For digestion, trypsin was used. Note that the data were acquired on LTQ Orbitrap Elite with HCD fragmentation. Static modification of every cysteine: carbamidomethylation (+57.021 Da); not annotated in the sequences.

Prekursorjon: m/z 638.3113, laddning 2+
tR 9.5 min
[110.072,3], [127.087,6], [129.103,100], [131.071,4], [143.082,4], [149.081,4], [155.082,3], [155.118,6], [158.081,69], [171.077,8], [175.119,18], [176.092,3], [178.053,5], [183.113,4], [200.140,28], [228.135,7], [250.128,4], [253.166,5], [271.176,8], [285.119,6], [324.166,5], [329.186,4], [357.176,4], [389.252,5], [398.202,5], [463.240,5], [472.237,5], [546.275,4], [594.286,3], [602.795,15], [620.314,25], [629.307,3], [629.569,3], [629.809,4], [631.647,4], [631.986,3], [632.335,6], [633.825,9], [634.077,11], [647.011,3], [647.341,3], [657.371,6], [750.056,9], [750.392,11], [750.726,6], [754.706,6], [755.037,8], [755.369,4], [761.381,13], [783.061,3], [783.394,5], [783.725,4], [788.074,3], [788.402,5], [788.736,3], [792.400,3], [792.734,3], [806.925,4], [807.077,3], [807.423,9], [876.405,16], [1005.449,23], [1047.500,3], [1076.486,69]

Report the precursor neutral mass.
From (m/z − 1.00728) × 2 we get 1274.608 Da.

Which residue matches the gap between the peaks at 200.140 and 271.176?
A residue mass of 71.037, that of alanine (A), matches the observed gap of 71.036.

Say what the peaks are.
175.119	y1
389.252	y3
632.335	y5
761.381	y6
876.405	y7
1005.449	y8
1076.486	y9
602.795	y10 2+
200.140	b2
271.176	b3
594.286	y10-NH3 2+
183.113	b2-NH3
253.166	b3-H2O
629.307	precursor-H2O 2+
629.809	precursor-H2O 2+ isotope

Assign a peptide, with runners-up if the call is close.
AKAEDENETLR
Conf.: 0.99

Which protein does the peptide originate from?
Microtubule cross-linking factor 1 (MTCL1, Q9Y4B5), residues 447 to 457.

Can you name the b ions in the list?
b2 and b3.

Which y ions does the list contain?
y1, y3, y5, y6, y7, y8, y9 and y10.

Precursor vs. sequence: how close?
Calculated m/z: 638.3124; error: -1.7 ppm.